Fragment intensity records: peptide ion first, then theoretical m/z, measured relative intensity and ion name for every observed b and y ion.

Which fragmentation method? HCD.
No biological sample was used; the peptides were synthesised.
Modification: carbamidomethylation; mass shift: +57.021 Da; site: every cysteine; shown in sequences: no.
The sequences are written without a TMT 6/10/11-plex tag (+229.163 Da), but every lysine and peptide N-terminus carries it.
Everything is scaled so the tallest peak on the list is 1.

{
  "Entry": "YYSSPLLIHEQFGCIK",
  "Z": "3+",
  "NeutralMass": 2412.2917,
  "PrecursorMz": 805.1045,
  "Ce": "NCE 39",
  "ions": [[376.2757, 1.000, "y1"], [393.2336, 0.231, "b1"], [489.3598, 0.269, "y2"], [556.2969, 0.192, "b2"], [624.3239, 0.115, "y8(2+)"], [643.3289, 0.192, "b3"], [649.3904, 0.154, "y3"], [652.3660, 0.038, "b9(2+)"], [706.4119, 0.385, "y4"], [716.8873, 0.077, "b10(2+)"], [730.3609, 0.539, "b4"], [853.4803, 0.269, "y5"], [940.4977, 0.615, "b6"], [981.5389, 0.154, "y6"], [1053.5818, 0.385, "b7"], [1110.5815, 0.154, "y7"], [1166.6659, 0.154, "b8"], [1247.6404, 0.077, "y8"]]
}

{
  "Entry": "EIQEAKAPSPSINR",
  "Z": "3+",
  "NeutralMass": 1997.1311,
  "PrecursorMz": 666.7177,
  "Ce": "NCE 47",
  "ions": [[175.1190, 0.540, "y1"], [289.1619, 0.110, "y2"], [359.2128, 1.000, "b1"], [402.2459, 0.050, "y3"], [472.2969, 0.330, "b2"], [579.3502, 0.240, "b6(2+)"], [586.3307, 0.150, "y5"], [599.8589, 0.010, "y9(2+)"], [600.3555, 0.230, "b3"], [614.8687, 0.120, "b7(2+)"], [635.3774, 0.020, "y10(2+)"], [673.3628, 0.040, "y6"], [706.9111, 0.050, "b9(2+)"], [729.3980, 0.230, "b4"], [770.4155, 0.210, "y7"], [800.4351, 0.110, "b5"], [820.4701, 0.010, "y13(2+)"], [841.4526, 0.100, "y8"], [1157.6930, 0.010, "b6"], [1198.7106, 0.010, "y9"]]
}

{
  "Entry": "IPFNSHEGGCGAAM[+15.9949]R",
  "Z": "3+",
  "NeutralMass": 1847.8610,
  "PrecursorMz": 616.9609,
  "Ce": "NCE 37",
  "ions": [[175.1190, 0.282, "y1"], [197.0994, 0.127, "y3(2+)"], [343.2543, 1.000, "b1"], [393.1915, 0.028, "y3"], [440.3070, 0.028, "b2"], [463.2583, 0.225, "b6(2+)"], [521.2501, 0.056, "y5"], [527.7796, 0.296, "b7(2+)"], [531.2162, 0.070, "y10(2+)"], [556.2903, 0.141, "b8(2+)"], [574.7322, 0.028, "y11(2+)"], [584.8011, 0.099, "b9(2+)"], [587.3754, 0.366, "b3"], [664.8164, 0.056, "b10(2+)"], [681.2807, 0.028, "y6"], [693.3271, 0.127, "b11(2+)"], [701.4184, 0.549, "b4"], [705.2879, 0.028, "y13(2+)"], [728.8456, 0.141, "b12(2+)"], [738.3022, 0.056, "y7"], [753.8143, 0.056, "y14(2+)"], [764.3643, 0.056, "b13(2+)"], [788.4504, 1.000, "b5"], [795.3236, 0.324, "y8"], [924.3662, 0.225, "y9"], [1054.5519, 0.028, "b7"], [1061.4252, 0.028, "y10"]]
}

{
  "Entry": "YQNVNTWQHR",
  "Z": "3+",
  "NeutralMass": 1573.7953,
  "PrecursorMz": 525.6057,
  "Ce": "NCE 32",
  "ions": [[175.1190, 0.260, "y1"], [312.1779, 0.180, "y2"], [313.6615, 0.040, "y4(2+)"], [364.1854, 0.070, "y5(2+)"], [393.2336, 0.200, "b1"], [421.2068, 0.050, "y6(2+)"], [440.2365, 0.290, "y3"], [470.7410, 0.010, "y7(2+)"], [521.2921, 0.480, "b2"], [626.3157, 0.400, "y4"], [635.3350, 1.000, "b3"], [727.3634, 0.370, "y5"], [734.4034, 0.250, "b4"], [841.4064, 0.580, "y6"], [848.4464, 0.140, "b5"], [940.4748, 0.030, "y7"], [949.4941, 0.080, "b6"], [1263.6320, 0.020, "b8"]]
}

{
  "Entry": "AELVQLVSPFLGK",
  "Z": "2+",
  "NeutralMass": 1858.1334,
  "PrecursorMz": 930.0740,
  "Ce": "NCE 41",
  "ions": [[301.2073, 0.260, "b1"], [376.2757, 0.200, "y1"], [430.2499, 1.000, "b2"], [433.2972, 0.430, "y2"], [543.3340, 0.780, "b3"], [546.3813, 0.230, "y3"], [642.4024, 0.540, "b4"], [693.4497, 0.060, "y4"], [770.4610, 0.650, "b5"], [790.5024, 0.400, "y5"], [877.5345, 0.240, "y6"], [883.5450, 0.260, "b6"], [976.6029, 0.080, "y7"], [982.6135, 0.100, "b7"], [1069.6455, 0.050, "b8"], [1089.6869, 0.040, "y8"], [1217.7455, 0.020, "y9"], [1316.8140, 0.010, "y10"]]
}

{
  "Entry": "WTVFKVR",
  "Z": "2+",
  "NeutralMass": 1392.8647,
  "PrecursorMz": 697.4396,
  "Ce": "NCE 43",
  "ions": [[175.1190, 1.000, "y1"], [274.1874, 0.130, "y2"], [416.2495, 0.760, "b1"], [489.8185, 0.060, "y6(2+)"], [517.2972, 0.700, "b2"], [560.8496, 0.180, "b5(2+)"], [610.3838, 0.090, "b6(2+)"], [616.3656, 0.530, "b3"], [631.4453, 0.090, "y3"], [763.4340, 0.330, "b4"], [778.5137, 0.190, "y4"], [877.5821, 0.160, "y5"], [978.6298, 0.500, "y6"], [1120.6919, 0.060, "b5"]]
}